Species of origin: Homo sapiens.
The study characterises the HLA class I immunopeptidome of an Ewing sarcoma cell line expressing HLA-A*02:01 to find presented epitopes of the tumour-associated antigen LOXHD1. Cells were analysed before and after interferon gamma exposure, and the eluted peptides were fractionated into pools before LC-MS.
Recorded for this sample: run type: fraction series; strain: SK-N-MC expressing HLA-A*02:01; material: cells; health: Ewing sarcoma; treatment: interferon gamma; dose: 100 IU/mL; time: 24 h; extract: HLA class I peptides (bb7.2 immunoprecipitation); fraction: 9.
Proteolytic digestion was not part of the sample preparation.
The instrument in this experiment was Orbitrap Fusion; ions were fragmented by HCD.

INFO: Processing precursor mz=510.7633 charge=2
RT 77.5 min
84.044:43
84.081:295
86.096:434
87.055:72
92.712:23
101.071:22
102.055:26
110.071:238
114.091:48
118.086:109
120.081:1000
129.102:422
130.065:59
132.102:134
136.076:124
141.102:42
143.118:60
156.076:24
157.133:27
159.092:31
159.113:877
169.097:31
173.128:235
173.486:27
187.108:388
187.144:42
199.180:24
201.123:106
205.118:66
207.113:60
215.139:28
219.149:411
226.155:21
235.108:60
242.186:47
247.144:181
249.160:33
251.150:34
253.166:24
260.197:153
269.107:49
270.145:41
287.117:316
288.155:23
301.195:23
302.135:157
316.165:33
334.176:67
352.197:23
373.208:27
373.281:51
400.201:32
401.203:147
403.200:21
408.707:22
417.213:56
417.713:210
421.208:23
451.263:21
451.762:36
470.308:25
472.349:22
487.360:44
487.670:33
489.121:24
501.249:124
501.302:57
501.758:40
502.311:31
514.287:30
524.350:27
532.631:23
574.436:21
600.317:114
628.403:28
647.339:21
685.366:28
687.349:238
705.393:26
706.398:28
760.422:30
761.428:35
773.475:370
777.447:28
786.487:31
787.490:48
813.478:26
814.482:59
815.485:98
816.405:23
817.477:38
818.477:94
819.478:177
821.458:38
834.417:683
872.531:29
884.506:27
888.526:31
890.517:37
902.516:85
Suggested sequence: SVFSVTIHM - 99%
PTMs: none | Calculated mass: 1019.5110 Da | Precursor error: +1.0 ppm | Matched intensity: 60% | Backbone bonds with an ion: 6 of 8 | Protein's organism: Homo sapiens | Order not shown by the fragments: S1-V2, H8-M9
Peak annotations:
* 120.081 = immonium F
* 159.113 = a2+
* 834.417 = y7+
* 86.096 = immonium L/I
* 219.149 = int(VF-CO)
* 187.108 = b2+
* 287.117 = y2+
* 110.071 = immonium H
* 687.349 = y6+
* 173.128 = int(VT-CO)
* 417.713 = y7++
* 247.144 = int(VF)
* 501.249 = y4+
* 600.317 = y5+
* 201.123 = int(VT)
* 334.176 = b3+
* 207.113 = int(FS-CO)
* 235.108 = int(FS)
* 269.107 = y2-H2O+
* 187.144 = int(TI-CO)
* 270.145 = int(SVT-H2O)
* 501.758 = parent-H2O++
* 251.150 = int(IH)
* 316.165 = b3-H2O+
* 400.201 = y3+
* 169.097 = b2-H2O+
* 215.139 = int(TI)
* 816.405 = y7-H2O+
* 421.208 = b4+
* 352.197 = int(TIH)
* 288.155 = int(SVT)
* 408.707 = y7-H2O++
* 451.263 = int(VTIH)
* 403.200 = b4-H2O+